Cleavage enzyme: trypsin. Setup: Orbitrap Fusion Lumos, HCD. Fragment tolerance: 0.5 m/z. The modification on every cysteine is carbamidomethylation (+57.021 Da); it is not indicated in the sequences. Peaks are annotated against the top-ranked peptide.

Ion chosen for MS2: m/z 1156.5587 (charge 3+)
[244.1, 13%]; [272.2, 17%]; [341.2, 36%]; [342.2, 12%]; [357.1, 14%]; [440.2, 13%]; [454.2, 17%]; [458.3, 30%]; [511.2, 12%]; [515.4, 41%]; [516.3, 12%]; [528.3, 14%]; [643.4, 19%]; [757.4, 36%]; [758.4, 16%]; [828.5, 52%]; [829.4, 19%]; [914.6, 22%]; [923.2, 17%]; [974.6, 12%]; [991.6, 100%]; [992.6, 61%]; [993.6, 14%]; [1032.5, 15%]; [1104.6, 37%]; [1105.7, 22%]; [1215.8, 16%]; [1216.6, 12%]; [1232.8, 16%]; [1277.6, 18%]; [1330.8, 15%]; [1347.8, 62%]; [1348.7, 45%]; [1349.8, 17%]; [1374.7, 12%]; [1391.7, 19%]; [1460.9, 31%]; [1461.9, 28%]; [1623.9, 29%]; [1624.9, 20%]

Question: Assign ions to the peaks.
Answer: 272.2 (b3); 440.2 (b5-NH3 or y4-H2O); 458.3 (y4); 511.2 (b6-NH3); 515.4 (y5); 516.3 (y5 isotope); 528.3 (b6); 643.4 (y6); 757.4 (y7); 758.4 (y7 isotope); 828.5 (y8); 829.4 (y8 isotope); 923.2 (b17++); 974.6 (y9-NH3); 991.6 (y9); 992.6 (y9 isotope); 1032.5 (b10); 1104.6 (y10); 1105.7 (y10 isotope); 1215.8 (y11-NH3); 1216.6 (y11-NH3 isotope); 1232.8 (y11); 1277.6 (b12); 1347.8 (y12); 1348.7 (y12 isotope); 1374.7 (b13-NH3); 1391.7 (b13); 1460.9 (y13); 1461.9 (y13 isotope); 1623.9 (y14); 1624.9 (y14 isotope)

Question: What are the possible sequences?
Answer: SALANAENNFNMNPENLYIDQIYANQGPTLK (99%)